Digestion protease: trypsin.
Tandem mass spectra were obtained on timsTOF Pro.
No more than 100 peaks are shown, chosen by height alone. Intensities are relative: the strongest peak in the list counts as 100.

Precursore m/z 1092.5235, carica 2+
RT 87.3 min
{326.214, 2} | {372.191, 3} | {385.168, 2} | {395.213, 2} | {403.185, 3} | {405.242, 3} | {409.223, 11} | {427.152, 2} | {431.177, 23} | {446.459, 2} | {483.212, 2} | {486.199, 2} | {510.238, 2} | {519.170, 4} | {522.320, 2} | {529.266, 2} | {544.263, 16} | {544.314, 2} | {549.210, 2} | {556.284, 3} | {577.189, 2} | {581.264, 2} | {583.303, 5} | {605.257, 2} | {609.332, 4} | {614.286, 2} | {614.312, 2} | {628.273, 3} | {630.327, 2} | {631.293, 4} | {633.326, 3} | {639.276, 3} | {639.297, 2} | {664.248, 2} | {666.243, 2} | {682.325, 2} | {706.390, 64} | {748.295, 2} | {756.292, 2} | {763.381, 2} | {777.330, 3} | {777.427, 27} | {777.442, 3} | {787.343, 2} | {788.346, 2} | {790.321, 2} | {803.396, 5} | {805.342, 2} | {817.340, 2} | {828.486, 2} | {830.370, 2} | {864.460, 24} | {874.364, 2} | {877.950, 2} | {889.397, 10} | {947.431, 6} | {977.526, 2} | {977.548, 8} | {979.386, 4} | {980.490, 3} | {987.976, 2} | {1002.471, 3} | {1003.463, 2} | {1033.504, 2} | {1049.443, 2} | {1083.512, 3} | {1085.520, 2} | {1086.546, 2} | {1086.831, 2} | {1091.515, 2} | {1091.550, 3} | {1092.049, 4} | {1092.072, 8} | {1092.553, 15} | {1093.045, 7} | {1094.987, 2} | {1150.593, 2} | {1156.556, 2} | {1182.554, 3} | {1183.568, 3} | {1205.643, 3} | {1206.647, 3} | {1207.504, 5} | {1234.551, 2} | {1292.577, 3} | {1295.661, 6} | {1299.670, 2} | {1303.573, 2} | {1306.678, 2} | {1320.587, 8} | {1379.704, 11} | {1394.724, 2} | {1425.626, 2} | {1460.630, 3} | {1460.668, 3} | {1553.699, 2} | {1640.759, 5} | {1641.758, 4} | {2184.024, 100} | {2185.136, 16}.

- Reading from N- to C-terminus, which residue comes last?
  Arginine (R).

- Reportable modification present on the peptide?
  Affirmative: propionamide on C7 and propionamide on C8.

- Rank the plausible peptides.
  TDDVISC[+71.0371]C[+71.0371]LDLSAPSISFR
Confidence in the match: 0.99

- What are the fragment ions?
  - parent, 2184.024
- y6, 706.390
- y7, 777.427
- y8, 864.460
- b4, 431.177
- b5, 544.263
- y12, 1379.704
- y3, 409.223
- y9, 977.548
- b11, 1320.587
- y14, 1640.759
- b10, 1207.504
- b6, 631.293
- y14 isotope, 1641.758
- y5, 609.332
- b8, 979.386
- a4, 403.185
- y11, 1205.643
- b13-H2O, 1460.630
- y11 isotope, 1206.647
- parent-H2O++, 1083.512
- b7, 805.342
- b7-H2O, 787.343
- y18-NH3++, 1033.504

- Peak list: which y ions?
  y3, y5, y6, y7, y8, y9, y11, y12 and y14.

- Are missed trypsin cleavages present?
  No site was missed.

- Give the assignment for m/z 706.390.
  mz=706.390; ion=y6; description=the last 6 residues (PSISFR), charge 1+

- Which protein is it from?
  Ryanodine receptor 2 (RYR2, Q92736), residues 751 to 769.